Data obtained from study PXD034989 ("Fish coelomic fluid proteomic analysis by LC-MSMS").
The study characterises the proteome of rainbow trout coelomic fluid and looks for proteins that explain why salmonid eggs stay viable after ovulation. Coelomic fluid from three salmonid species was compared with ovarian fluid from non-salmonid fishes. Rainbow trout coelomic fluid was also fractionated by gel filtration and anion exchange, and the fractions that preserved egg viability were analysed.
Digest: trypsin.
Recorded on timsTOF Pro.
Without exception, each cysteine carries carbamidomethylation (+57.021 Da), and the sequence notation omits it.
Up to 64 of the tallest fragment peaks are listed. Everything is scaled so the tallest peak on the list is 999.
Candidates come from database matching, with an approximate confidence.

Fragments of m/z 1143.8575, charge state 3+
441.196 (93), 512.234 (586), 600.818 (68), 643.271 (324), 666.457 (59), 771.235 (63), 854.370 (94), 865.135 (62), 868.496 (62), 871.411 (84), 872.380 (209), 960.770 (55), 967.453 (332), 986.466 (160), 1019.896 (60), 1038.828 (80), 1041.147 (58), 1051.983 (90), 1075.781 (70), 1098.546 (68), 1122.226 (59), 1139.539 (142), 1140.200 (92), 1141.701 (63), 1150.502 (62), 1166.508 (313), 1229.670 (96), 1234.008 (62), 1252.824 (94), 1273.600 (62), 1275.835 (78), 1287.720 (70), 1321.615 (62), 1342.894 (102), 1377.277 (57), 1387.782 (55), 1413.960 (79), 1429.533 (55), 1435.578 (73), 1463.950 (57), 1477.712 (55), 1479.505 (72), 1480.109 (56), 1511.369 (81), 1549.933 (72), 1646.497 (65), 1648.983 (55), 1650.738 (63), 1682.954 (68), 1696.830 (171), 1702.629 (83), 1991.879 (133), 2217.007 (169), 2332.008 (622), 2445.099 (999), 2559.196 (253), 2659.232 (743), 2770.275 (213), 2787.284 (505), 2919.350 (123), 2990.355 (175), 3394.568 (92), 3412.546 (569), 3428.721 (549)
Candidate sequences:
1) [Gln->pyro-Glu]-QTVEAMQTILDDLTM[Oxidation]DDYFSIVDFNHNVR (probable)
Elemental formula: C149H225N37O52S2 | Calculated mass: 3428.5541 Da | Explained intensity: 51%
Peak annotations: y20 at 2445.099, y22 at 2659.232, y19 at 2332.008, b5 at 512.234, y23 at 2787.284, b9-18 at 967.453, b6 at 643.271, y19^2 at 1166.508, y23-17 at 2770.275, b8 at 872.380, y18 at 2217.007, b8-18 at 854.370, b4 at 441.196, b10 at 1098.546, y22-17^2 at 1321.615